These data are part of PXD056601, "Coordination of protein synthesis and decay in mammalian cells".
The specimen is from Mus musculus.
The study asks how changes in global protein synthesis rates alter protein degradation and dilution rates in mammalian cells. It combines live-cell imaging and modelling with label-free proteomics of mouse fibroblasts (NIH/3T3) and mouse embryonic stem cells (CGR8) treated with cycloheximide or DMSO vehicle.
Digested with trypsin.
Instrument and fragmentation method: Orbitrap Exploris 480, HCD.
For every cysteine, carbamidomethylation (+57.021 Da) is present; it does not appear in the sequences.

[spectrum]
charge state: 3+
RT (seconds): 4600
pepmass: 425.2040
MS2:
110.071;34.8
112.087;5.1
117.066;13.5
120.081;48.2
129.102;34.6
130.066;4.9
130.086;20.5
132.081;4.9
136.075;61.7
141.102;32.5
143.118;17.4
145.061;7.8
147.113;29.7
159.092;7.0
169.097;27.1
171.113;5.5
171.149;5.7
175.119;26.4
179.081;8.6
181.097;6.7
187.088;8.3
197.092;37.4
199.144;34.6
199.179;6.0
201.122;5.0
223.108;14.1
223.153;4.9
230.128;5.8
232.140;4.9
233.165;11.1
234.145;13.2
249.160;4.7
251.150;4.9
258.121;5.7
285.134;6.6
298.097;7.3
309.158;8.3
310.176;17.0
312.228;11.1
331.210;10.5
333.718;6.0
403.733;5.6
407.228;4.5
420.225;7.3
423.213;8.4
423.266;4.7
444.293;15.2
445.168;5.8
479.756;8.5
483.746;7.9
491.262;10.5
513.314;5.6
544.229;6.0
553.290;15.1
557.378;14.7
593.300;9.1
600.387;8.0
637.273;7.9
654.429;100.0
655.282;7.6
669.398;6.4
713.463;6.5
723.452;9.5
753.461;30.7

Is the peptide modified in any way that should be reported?
No reportable modification.

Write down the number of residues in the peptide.
10 residues.

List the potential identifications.
GSYCHFVLYK [99%]

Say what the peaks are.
{"imm H": 110.071, "a2": 117.066, "imm F": 120.081, "y1-H2O": 129.102, "y1-NH3": 130.086, "imm Y": 136.075, "b2": 145.061, "y1": 147.113, "y2": 310.176, "y6++": 403.733, "y3": 423.266, "int CHF": 445.168, "y7++": 483.746, "y5": 669.398}

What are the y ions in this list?
y1, y2, y3, y5, y6 and y7.

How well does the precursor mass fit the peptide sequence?
theoretical_mz=425.2060; error=-4.7 ppm.